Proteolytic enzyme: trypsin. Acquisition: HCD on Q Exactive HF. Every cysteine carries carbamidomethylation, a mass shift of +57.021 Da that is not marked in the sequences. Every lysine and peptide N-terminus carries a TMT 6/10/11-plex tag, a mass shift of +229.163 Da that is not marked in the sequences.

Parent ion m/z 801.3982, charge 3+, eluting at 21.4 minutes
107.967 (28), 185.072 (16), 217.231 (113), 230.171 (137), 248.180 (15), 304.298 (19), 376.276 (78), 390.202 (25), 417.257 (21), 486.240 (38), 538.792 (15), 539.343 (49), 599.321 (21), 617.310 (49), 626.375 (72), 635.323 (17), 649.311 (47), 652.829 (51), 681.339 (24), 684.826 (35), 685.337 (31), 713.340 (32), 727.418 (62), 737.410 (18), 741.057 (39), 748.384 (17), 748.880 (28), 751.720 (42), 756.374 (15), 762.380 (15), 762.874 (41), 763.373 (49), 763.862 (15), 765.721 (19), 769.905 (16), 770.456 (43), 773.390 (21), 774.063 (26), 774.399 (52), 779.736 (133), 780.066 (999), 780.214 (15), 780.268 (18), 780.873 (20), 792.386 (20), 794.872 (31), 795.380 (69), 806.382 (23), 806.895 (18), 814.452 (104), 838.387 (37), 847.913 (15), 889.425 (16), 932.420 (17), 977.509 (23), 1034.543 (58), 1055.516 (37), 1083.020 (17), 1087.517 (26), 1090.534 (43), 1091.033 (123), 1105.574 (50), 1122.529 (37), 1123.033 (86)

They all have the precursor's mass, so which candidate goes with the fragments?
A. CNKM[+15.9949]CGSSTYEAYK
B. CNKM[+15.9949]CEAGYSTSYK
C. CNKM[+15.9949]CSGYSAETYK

Which one? B, CNKM[+15.9949]CEAGYSTSYK. b and y ion matches: 4 for A, 15 for B and 4 for C.

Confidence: 99%
Ion assignments: cleaved tag = 230.17; y1 = 376.28; b1 = 390.20; b2-H2O = 486.24; y2 = 539.34; y3 = 626.38; b6(2+) = 649.31; b7(2+) = 684.83; b8(2+) = 713.34; y4 = 727.42; parent-CH4SO(3+) = 780.07; b9(2+) = 794.87; y5 = 814.45; b10(2+) = 838.39; b12(2+) = 932.42; y6 = 977.51; y7 = 1034.54; y8 = 1105.57